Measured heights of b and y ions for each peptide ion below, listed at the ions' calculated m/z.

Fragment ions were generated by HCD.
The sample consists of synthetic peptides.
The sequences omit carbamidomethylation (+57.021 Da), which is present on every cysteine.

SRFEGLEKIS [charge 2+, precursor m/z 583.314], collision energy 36
```
947.495 [53] "b8"
819.400 [100] "b7"
775.420 [2] "y7"
690.357 [39] "b6"
577.273 [13] "b5"
530.793 [30] "b9++"
520.251 [11] "b4"
474.251 [2] "b8++"
347.229 [4] "y3"
244.140 [4] "b2"
219.134 [9] "y2"
```

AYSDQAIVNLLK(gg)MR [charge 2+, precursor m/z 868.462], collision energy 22
```
1561.804 [9] "b13"
1430.764 [17] "b12"
1414.783 [4] "y11"
1299.757 [6] "y10"
1188.626 [14] "b11"
1171.698 [33] "y9"
1100.661 [60] "y8"
1075.542 [19] "b10"
987.577 [100] "y7"
962.458 [8] "b9"
888.508 [81] "y6"
848.415 [31] "b8"
832.943 [4] "y13++"
774.465 [13] "y5"
751.411 [42] "y12++"
749.346 [36] "b7"
707.895 [10] "y11++"
661.381 [33] "y4"
650.382 [13] "y10++"
636.262 [38] "b6"
565.225 [17] "b5"
548.297 [44] "y3"
437.167 [6] "b4"
322.140 [5] "b3"
306.159 [34] "y2"
235.108 [8] "b2"
175.119 [17] "y1"
```

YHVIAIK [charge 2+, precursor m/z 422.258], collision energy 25
```
697.403 [16] "b6"
680.445 [12] "y6"
584.319 [32] "b5"
543.386 [77] "y5"
513.282 [6] "b4"
444.318 [19] "y4"
400.198 [21] "b3"
340.726 [100] "y6++"
331.234 [10] "y3"
301.130 [75] "b2"
260.197 [9] "y2"
147.113 [34] "y1"
```

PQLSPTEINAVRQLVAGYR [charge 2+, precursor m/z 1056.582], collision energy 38
```
1132.659 [7] "y10"
1008.055 [7] "y18++"
944.026 [7] "y17++"
887.484 [7] "y16++"
843.968 [9] "y15++"
806.452 [12] "y7"
680.396 [23] "y12++"
678.393 [7] "y6"
565.309 [7] "y5"
466.241 [12] "y4"
426.235 [14] "b4"
395.204 [7] "y3"
339.203 [30] "b3"
226.119 [100] "b2"
175.119 [44] "y1"
```

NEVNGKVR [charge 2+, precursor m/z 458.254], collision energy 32
```
801.458 [7] "y7"
672.415 [96] "y6"
573.347 [100] "y5"
459.304 [29] "y4"
457.204 [1] "b4"
402.282 [3] "y3"
401.233 [8] "y7++"
343.161 [16] "b3"
336.711 [15] "y6++"
287.177 [8] "y5++"
274.187 [11] "y2"
244.093 [63] "b2"
230.156 [4] "y4++"
175.119 [18] "y1"
```

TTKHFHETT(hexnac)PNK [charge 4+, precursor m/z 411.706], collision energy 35
```
881.426 [7] "b7"
615.325 [9] "b5"
491.741 [12] "b8++"
481.241 [6] "y10+++"
441.217 [22] "b7++"
376.696 [9] "b6++"
358.208 [100] "y3"
261.156 [32] "y2"
203.103 [27] "b2"
147.113 [41] "y1"
```

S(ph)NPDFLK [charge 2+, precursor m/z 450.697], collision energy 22
```
733.388 [5] "y6"
619.345 [100] "y5"
522.292 [6] "y4"
407.265 [3] "y3"
367.198 [1] "y6++"
310.176 [27] "y5++"
282.049 [3] "b2"
260.197 [3] "y2"
147.113 [5] "y1"
```

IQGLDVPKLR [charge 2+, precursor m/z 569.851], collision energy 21
```
1025.610 [1] "y9"
964.583 [3] "b9"
897.552 [100] "y8"
840.530 [7] "y7"
727.446 [32] "y6"
626.351 [10] "b6"
612.419 [27] "y5"
527.282 [19] "b5"
513.309 [43] "y9++"
449.279 [36] "y8++"
412.255 [11] "b4"
299.171 [16] "b3"
288.203 [2] "y2"
242.150 [70] "b2"
175.119 [5] "y1"
```

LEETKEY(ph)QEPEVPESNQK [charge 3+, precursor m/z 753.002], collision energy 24
```
1555.656 [5] "b12"
1456.588 [5] "b11"
1230.493 [48] "b9"
1156.548 [1] "y10"
1101.450 [8] "b8"
1027.505 [33] "y9"
1007.936 [8] "y16++"
973.391 [4] "b7"
943.414 [1] "y15++"
934.896 [1] "b15++"
930.453 [6] "y8"
801.410 [16] "y7"
778.332 [17] "b12++"
728.798 [34] "b11++"
702.342 [100] "y6"
664.276 [9] "b10++"
615.750 [26] "b9++"
605.289 [1] "y5"
601.319 [1] "b5"
578.778 [4] "y10++"
551.229 [8] "b8++"
514.256 [77] "y9++"
476.246 [3] "y4"
473.224 [1] "b4"
401.209 [5] "y7++"
372.177 [3] "b3"
351.674 [23] "y6++"
243.134 [11] "b2"
```